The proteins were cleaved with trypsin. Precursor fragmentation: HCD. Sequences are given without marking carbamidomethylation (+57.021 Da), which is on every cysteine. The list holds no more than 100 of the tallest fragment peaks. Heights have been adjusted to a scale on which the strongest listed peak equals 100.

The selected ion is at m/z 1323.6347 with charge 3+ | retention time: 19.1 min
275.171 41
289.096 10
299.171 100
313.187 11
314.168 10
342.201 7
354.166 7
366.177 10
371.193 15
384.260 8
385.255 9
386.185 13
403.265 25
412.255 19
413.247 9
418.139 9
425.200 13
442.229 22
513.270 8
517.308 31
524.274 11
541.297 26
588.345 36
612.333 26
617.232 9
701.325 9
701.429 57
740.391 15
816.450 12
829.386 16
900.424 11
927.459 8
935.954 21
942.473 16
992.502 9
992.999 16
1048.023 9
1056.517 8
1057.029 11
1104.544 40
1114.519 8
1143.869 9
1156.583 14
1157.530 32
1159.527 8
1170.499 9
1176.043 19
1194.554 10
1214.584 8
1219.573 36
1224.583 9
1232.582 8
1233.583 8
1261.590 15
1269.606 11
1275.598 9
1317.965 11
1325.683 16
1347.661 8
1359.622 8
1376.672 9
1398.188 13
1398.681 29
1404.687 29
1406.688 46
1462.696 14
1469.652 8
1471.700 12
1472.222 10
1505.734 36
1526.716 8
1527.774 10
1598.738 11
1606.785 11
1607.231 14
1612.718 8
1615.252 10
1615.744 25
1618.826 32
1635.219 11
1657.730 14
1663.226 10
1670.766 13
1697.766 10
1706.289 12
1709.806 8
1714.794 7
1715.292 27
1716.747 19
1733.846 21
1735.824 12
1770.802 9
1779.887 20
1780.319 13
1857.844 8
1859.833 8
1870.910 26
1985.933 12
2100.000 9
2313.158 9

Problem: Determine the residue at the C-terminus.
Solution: Lysine, symbol K.

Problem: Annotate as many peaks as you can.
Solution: 275.171 y3, 403.265 y4, 517.308 y5, 588.345 y6, 701.429 y7, 816.450 y8, 1104.544 y10, 1219.573 y11, 1347.661 y12, 1404.687 y13, 1505.734 y14, 1618.826 y15, 1733.846 y16, 1870.910 y17, 935.954 y17^2, 992.502 y18^2, 1056.517 y19^2, 1156.583 y21^2, 1406.688 y25^2, 1615.252 y28^2, 1714.794 y30^2, 299.171 b3, 412.255 b4, 541.297 b5, 612.333 b6, 740.391 b7, 900.424 b8, 1157.530 b10, 1657.730 b14, 1857.844 b16, 1176.043 b20^2, 1232.582 b21^2, 385.255 y4-H2O, 1048.023 y19-NH3^2, 1462.696 y26-NH3^2, 1526.716 y27-NH3^2, 1670.766 y29-NH3^2, 1706.289 y30-NH3^2, 1770.802 y31-NH3^2, 524.274 b5-NH3, 384.260 a4, 1317.965 prec-NH3^3, 289.096 int(QC), 313.187 int(AQL), 314.168 int(LEA), 366.177 int(IHD), 371.193 int(QLE), 386.185 int(PCK), 418.139 int(CQE), 442.229 int(AQLE), 701.325 int(PCKDTV), 992.999 y18^2+i, 1615.744 y28^2+i, 1715.292 y30^2+i

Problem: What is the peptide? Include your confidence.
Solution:
1) VAQLEAQCQEPCKDTVQIHDITGKDCQDIANKGAK, 0.99